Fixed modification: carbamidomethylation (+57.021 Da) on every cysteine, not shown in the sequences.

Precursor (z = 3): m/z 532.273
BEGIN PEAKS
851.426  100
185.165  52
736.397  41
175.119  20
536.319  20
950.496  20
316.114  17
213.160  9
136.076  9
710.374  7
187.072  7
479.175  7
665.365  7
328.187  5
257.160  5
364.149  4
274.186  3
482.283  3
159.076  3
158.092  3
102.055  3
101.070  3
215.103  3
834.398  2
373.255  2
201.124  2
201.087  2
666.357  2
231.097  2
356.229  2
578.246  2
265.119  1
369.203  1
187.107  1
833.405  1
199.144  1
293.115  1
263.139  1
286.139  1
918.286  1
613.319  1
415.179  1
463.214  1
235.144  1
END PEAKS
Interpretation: VEQLTEANPMLGHR
Confidence: fairly confident, 90%
Formula: C67H111N21O22S
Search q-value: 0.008
Protein: Pyruvate, phosphate dikinase (ppdK, S6A7V9)
Precursor neutral mass: 1593.797 Da
Order not shown by the fragments: V1-N8, G12-H13
Labelled peaks: 175.119 = y1, 710.374 = y6, 482.283 = y4, 158.092 = y1-NH3, 102.055 = imm E, 101.070 = imm Q, 201.124 = a2, 369.203 = y3, 613.319 = y5
Another precursor seems to contribute: IVDAEYVVR (2+), giving 213.160 = b2, 274.186 = y2, 328.187 = b3, 373.255 = y3, 536.319 = y4, 665.365 = y5, 736.397 = y6, 851.426 = y7, 950.496 = y8

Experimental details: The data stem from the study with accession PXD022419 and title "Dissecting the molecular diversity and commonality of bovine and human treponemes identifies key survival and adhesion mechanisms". Conditions of this sample: organism: Treponema pedis; material: cell pellet. Protease for the digest: trypsin. For these measurements the instrument was Q Exactive.